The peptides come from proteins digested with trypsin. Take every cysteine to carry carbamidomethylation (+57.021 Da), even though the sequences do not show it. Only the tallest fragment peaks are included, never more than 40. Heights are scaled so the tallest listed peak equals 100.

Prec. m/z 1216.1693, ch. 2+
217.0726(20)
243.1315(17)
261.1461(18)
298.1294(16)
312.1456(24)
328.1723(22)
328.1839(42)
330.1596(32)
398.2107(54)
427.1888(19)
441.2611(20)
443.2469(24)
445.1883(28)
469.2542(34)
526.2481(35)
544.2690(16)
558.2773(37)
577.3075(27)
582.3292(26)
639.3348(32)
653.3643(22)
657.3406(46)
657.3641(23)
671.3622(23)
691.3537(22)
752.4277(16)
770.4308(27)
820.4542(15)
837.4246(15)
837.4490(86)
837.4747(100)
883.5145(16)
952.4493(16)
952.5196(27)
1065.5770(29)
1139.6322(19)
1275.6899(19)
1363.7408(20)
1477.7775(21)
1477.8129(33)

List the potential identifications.
IVDLSEIIANAQVIDPSALAHNK - near certain, 99%

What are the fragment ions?
398.2107 y(3) +HNK
469.2542 y(4) +A
582.3292 y(5) +L
653.3643 y(6) +A
837.4490 y(8) +PS
1065.5770 y(10) +ID
1363.7408 y(13) +AQV
1477.7775 y(14) +N
952.5196 y(18) 2+
328.1839 b(3) +IVD
657.3406 b(6) +LSE
770.4308 b(7) +I
883.5145 b(8) +I
1139.6322 b(11) +ANA
1275.6899 y(12)-NH3
639.3348 b(6)-H2O
752.4277 b(7)-H2O
443.2469 internal-LSEI
577.3075 internal-PSALAH

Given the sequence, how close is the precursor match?
Calculated m/z: 1216.1632; error: +5.0 ppm.

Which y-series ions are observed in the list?
y3, y4, y5, y6, y8, y10, y13, y14 and y18.

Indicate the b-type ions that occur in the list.
b3, b6, b7, b8 and b11.